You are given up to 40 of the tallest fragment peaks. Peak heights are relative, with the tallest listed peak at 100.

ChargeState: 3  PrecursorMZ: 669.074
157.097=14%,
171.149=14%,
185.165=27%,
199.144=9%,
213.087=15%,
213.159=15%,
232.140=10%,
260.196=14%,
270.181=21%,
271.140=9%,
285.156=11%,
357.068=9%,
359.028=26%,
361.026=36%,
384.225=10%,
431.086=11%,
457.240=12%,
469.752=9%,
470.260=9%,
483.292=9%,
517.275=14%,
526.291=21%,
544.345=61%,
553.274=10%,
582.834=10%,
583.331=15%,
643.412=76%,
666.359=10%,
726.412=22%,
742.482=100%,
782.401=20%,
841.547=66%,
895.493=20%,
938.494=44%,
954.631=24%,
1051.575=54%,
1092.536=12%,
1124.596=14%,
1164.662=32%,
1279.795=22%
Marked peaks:
b(2): 157.097
int(VV-CO): 171.149
int(VI-CO): 185.165
int(VV): 199.144
int(PD): 213.087
int(VI): 213.159
y(2): 260.196
b(3): 270.181
int(VGN): 271.140
int(GNI): 285.156
int(VGNI): 384.225
int(AEKQ): 457.240
b(9)++: 469.752
b(5): 470.260
b(10)++: 526.291
y(5): 544.345
b(11)++: 582.834
y(6): 643.412
b(7): 726.412
y(7): 742.482
y(8): 841.547
b(9): 938.494
y(9): 954.631
b(10): 1051.575
b(11): 1164.662
y(12): 1279.795
Best candidate: GVIAEKQPDILVVVGNILK - 0.99
Modified residues: none
Formula: C92H161N23O26
Calculated monoisotopic mass: 2004.1983 Da
Share of listed intensity explained: 77%
Backbone bonds with an ion: 11 of 18
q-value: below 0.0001
Order taken from the database: G1-V2, A4-E5, K6-Q7, P8-D9, G15-I17, L18-K19

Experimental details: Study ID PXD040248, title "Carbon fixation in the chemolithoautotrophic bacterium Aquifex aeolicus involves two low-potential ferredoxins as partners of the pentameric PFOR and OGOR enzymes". In terms of species, the sample is from Aquifex aeolicus. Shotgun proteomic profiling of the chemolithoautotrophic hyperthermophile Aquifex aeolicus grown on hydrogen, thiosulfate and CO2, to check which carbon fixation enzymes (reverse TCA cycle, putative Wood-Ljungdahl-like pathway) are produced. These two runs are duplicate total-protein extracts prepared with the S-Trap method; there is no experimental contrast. The sample: strain: VF5; material: cells; medium: SME mineral medium with H2/CO2 and thiosulfate; time: late exponential phase; extract: soluble fraction. The protein sample was treated with trypsin for digestion. Precursors were fragmented using HCD; instrument: Q Exactive.